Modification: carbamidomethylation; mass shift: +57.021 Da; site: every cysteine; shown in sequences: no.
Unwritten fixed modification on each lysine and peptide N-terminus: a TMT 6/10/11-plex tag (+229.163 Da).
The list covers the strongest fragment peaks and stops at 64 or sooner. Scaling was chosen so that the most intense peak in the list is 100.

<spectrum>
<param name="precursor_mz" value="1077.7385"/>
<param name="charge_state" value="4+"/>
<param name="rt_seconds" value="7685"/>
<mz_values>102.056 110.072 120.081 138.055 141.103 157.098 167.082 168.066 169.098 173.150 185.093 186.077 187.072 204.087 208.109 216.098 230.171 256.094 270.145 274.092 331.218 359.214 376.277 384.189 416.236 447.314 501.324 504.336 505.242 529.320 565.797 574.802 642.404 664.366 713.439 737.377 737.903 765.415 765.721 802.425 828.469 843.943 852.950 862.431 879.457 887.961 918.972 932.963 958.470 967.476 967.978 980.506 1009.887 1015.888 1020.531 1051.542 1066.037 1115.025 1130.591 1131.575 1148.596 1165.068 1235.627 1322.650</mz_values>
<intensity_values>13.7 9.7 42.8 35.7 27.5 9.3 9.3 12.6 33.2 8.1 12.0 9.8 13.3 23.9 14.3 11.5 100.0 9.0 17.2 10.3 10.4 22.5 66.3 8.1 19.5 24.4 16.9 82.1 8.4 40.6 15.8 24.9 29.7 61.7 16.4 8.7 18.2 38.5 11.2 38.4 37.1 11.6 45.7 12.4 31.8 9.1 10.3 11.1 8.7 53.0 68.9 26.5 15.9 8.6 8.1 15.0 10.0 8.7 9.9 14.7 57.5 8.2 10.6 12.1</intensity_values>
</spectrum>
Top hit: EGILADCEKETCS(ph)PVS(ph)EGEEFSSPATNTCGAK [fair]; alternatively EGILADCEKETCS(ph)PVSEGEEFSS(ph)PATNTCGAK [speculative]; alternatively EGILADCEKETCS(ph)PVSEGEEFS(ph)SPATNTCGAK [speculative]
The doubt is over which residue is modified.
From protein: Solute carrier family 7 member 14 (Slc7a14, Q8BXR1)
Position in protein: 453-484
Species: Mus musculus
Observed mass: 4306.925 Da
Fragment assignments (top candidate): cleaved tag at 230.171 | y3 at 504.336 | b13-H3PO4 2+ isotope at 967.978 | y1 at 376.277 | y4 at 664.366 | y9 at 1148.596 | b13-H3PO4 2+ at 967.476 | b11 2+ at 852.950 | imm. F at 120.081 | b3 at 529.320 | y5 at 765.415 | b10 2+ at 802.425 | b6 at 828.469 | int PA at 169.098 | y6 at 879.457 | b4 at 642.404 | int PA-CO at 141.103 | y7 at 980.506 | y9 2+ at 574.802 | y2 at 447.314 | b1 at 359.214 | b2 at 416.236 | b9 2+ at 737.903 | int PAT at 270.145 | a3 at 501.324 | b5 at 713.439 | y9-H2O 2+ at 565.797 | y8 at 1051.542 | y9-NH3 at 1131.575 | imm. E at 102.056 | int AD at 187.072 | y6-NH3 at 862.431 | y11 at 1322.650 | int SP at 185.093 | b11-H2O 2+ at 843.943 | int TN at 216.098 | b12 2+ at 932.963 | y10 at 1235.627 | a1 at 331.218 | y9-H2O at 1130.591 | int SP-CO at 157.098 | int SP-H2O at 167.082 | int PATN at 384.189

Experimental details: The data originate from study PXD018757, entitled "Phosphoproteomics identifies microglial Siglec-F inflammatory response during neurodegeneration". The analysed material came from Mus musculus. Conditions of this sample: method: TMT labelled, phosphopeptide enrichment, LC-MS/MS. The enzyme used for digestion was trypsin. Fragmentation technique: HCD.